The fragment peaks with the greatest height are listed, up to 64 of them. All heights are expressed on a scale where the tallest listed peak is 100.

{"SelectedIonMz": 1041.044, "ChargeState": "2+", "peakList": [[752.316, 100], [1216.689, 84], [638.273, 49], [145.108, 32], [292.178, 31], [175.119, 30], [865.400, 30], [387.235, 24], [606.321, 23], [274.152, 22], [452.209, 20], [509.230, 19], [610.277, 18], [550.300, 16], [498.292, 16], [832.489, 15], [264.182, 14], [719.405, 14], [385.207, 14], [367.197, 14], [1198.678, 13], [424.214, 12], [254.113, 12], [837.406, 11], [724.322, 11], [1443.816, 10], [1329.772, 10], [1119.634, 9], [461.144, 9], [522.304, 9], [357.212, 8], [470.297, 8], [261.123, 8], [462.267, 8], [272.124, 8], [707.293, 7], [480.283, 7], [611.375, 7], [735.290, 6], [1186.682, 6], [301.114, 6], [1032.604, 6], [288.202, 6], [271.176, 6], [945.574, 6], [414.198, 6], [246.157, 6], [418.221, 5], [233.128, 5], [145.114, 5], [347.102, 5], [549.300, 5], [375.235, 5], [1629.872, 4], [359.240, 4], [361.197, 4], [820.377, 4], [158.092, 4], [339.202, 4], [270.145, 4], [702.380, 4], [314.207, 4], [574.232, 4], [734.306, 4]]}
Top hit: (+144.10)-FC(+57.02)GENLPSSILIGSSSIR
How sure: 0.99
Runners-up: none close
PTMs: an iTRAQ 4-plex tag on the N-terminus and carbamidomethylation on C2
Cleavages seen: 17 of 17
Protein: Ovochymase-2 (Ovch2, Q7M761)
Protein positions: 383-400
Species: Mus musculus
What each peak is: 752.316 -> b5; 1216.689 -> y12; 638.273 -> b4; 145.108 -> cleaved tag; 292.178 -> b1; 175.119 -> y1; 865.400 -> b6; 606.321 -> y6; 452.209 -> b2; 509.230 -> b3; 610.277 -> a4; 498.292 -> PSSIL internal; 832.489 -> y8; 264.182 -> a1; 719.405 -> y7; 385.207 -> LPSS internal; 1198.678 -> y12-H2O; 424.214 -> a2; 254.113 -> PSS-H2O internal; 837.406 -> a6; 724.322 -> a5; 1443.816 -> y14; 1329.772 -> y13; 1119.634 -> y11; 461.144 -> C(+57.02)GEN internal; 462.267 -> y4; 272.124 -> PSS internal; 611.375 -> PSSILI internal; 735.290 -> b5-NH3; 301.114 -> GEN internal; 1032.604 -> y10; 288.202 -> y2; 271.176 -> y2-NH3; 945.574 -> y9; 414.198 -> GENL internal; 347.102 -> C(+57.02)GE internal; 549.300 -> y5; 375.235 -> y3; 1629.872 -> y16; 158.092 -> y1-NH3; 702.380 -> y7-NH3; 314.207 -> SIL internal; 734.306 -> b5-H2O

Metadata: Sample source (organism): Mus musculus. Sample details: material: sperm; itraq mix: Cmtm4 knockout and wild type. Digestion: trypsin. Instrument for these spectra: Q Exactive.